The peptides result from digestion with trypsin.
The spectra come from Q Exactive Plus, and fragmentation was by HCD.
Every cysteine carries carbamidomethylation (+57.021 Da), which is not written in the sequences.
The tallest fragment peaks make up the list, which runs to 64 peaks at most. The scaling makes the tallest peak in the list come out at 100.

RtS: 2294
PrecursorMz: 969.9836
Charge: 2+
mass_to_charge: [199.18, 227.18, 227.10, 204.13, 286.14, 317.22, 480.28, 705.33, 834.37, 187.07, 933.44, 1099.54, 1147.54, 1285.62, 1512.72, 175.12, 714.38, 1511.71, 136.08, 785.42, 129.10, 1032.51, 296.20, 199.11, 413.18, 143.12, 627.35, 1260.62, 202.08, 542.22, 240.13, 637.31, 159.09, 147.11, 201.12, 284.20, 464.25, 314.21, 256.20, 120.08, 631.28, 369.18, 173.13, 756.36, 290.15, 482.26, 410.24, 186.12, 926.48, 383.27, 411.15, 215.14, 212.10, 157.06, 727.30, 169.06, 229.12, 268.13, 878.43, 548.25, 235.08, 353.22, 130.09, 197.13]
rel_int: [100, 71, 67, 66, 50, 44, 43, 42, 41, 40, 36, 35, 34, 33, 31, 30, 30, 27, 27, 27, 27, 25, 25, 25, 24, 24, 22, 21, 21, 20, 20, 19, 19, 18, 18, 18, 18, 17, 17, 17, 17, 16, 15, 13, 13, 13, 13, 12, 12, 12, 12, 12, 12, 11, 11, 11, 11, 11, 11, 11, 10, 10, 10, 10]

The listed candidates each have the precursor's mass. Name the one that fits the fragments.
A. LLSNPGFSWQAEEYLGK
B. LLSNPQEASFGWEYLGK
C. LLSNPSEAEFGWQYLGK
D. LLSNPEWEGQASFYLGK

Option: D; peptide: LLSNPEWEGQASFYLGK. Matched b and y ions by option: 8 for A, 8 for B, 8 for C and 13 for D.

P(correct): 99%
Peak assignments: 199.18: a2, 227.18: b2, 227.10: internal PE, 204.13: y2, 317.22: y3, 480.28: y4, 187.07: internal EG, 1099.54: y10, 1285.62: y11, 1512.72: y13 13C, 714.38: y6, 1511.71: y13, 136.08: imm. Y, 785.42: y7, 129.10: y1-H2O, 296.20: b3-H2O, 199.11: internal PE-CO, 413.18: internal PEW, 627.35: y5, 202.08: internal SN, 542.22: internal PEWE, 159.09: imm. W, 147.11: y1, 201.12: internal LS, 314.21: b3, 120.08: imm. F, 173.13: internal LS-CO, 756.36: y13++, 410.24: b4-H2O, 186.12: y2-H2O, 212.10: internal NP, 727.30: internal PEWEGQ, 169.06: internal EG-H2O, 130.09: y1-NH3